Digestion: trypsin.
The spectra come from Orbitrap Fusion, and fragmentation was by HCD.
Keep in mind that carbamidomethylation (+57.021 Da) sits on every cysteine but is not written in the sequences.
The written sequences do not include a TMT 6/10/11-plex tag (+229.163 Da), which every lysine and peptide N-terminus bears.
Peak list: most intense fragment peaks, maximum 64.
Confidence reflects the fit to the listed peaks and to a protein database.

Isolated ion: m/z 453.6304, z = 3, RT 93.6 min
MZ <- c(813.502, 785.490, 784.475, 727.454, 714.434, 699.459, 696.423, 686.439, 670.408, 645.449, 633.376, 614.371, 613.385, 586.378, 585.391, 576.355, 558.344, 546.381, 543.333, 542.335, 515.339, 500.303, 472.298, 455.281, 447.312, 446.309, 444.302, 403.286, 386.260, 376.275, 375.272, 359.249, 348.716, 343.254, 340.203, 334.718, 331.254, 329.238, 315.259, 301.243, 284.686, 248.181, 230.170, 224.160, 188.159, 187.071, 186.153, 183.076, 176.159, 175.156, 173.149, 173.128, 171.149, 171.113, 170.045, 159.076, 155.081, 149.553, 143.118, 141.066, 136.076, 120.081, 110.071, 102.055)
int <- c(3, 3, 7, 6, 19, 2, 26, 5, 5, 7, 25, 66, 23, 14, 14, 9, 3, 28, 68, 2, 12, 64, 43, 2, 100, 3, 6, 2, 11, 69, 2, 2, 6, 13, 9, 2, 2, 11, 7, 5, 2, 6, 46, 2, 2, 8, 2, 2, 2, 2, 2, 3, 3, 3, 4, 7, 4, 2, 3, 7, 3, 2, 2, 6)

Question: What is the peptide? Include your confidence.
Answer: {"VGNLTVVAK": "99%"}

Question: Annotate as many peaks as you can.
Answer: VA-CO internal 143.118, VA internal 171.113, y2 2+ 224.160, whole tag 230.170, a1 301.243, b1 329.238, y1-NH3 359.249, y1 376.275, b2 386.260, y2 447.312, b3 500.303, y3 546.381, a4 585.391, b4 613.385, y4 645.449, a5 686.439, b5-H2O 696.423, b5 714.434, b6 813.502

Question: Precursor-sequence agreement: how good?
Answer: Calculated m/z: 453.6306; error: -0.4 ppm.

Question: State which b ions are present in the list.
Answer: b1, b2, b3, b4, b5 and b6.

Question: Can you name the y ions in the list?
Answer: y1, y2, y3 and y4.